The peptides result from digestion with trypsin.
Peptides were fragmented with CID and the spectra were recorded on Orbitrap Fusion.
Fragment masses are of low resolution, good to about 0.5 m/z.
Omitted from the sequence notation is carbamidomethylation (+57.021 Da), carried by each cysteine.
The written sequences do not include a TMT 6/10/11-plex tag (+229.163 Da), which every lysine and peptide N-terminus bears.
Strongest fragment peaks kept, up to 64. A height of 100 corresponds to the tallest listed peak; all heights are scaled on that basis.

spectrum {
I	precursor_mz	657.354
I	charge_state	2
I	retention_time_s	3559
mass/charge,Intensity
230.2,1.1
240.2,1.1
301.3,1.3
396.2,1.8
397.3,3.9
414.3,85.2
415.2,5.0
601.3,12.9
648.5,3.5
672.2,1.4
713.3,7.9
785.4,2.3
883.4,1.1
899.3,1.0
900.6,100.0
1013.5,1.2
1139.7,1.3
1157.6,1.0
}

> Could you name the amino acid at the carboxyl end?
Arginine, symbol R.

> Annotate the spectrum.
301.3 = b1, 396.2 = y4-H2O, 397.3 = y4-NH3, 414.3 = y4, 415.2 = y4 13C, 601.3 = b4, 648.5 = precursor-H2O++, 713.3 = y7, 785.4 = b6, 900.6 = b7, 1139.7 = b10

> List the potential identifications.
AANDALDPAAR
Est. probability: 99%

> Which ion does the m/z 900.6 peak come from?
The peak at m/z 900.6 is assigned to b7, which represents the first 7 residues (AANDALD), charge 1+.

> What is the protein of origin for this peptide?
Ubiquitin-activating enzyme E1 1 (PAPYR_7259, A0ABQ8UDI7), residues 421 to 431.